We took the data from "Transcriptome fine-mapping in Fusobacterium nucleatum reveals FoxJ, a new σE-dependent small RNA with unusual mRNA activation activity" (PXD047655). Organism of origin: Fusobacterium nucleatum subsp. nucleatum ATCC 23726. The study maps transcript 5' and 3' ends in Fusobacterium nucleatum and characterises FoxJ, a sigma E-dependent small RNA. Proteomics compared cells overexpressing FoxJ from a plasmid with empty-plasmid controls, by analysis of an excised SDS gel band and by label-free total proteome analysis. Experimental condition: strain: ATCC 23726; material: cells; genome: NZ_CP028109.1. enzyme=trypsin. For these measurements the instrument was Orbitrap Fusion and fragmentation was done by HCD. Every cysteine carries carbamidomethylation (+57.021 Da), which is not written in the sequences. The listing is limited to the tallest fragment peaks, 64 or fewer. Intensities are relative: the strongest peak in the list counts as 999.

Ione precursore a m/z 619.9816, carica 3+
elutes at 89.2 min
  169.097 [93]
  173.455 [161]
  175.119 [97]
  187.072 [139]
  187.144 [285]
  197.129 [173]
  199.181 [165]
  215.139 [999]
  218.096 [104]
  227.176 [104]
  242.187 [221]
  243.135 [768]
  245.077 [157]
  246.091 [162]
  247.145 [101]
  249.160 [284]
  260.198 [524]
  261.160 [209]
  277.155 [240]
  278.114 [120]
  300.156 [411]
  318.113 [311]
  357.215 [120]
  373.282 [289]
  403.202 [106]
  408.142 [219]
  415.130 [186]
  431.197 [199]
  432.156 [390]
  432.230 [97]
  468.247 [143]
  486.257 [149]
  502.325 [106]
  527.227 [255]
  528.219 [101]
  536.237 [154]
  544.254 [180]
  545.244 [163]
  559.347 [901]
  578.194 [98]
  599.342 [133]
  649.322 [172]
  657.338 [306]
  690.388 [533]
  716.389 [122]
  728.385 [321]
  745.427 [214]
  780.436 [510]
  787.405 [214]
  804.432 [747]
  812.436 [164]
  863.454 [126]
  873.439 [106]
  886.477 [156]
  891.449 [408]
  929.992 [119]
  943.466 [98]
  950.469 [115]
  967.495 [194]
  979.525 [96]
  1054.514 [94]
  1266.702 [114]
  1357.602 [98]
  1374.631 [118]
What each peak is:
  260.20 y2
  373.28 y3
  187.14 y3²⁺
  502.33 y4
  559.35 y5
  690.39 y6
  804.43 y7
  967.50 y8
  1374.63 y11
  243.14 b2
  599.34 b5
  728.39 b6
  891.45 b7
  1054.51 b8
  242.19 y2-H2O
  787.41 y7-NH3
  950.47 y8-NH3
  1357.60 y11-NH3
  873.44 b7-H2O
  215.14 a2
  863.45 a7
  187.07 int(GE)
  199.18 int(II-CO)
  218.10 int(NM-CO)
  227.18 int(II)
  245.08 int(DE)
  246.09 int(NM)
  278.11 int(YN)
  300.16 int(GEI)
  318.11 int(MGE)
  357.22 int(LKD)
  408.14 int(DEY)
  431.20 int(MGEI)
  432.16 int(NMGE)
  486.26 int(ELKD)
  536.24 int(KDEY)
Best match: LELKDEYYNMGEIIK [99%]
Modifications: none
Formula: C84H132N18O27S
Monoisotopic mass: 1856.9230 Da
Precursor mass error: -0.0 ppm
Share of listed intensity explained: 68%
Backbone bonds with an ion: 11 of 14
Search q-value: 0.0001
From protein: Peptidase T (pepT, P58794)
Residues: 318-332
Taxon: Fusobacterium nucleatum
Observed mass: 1856.923 Da
Order not fixed by the main ion series: L1-E2, L3-K4, I14-K15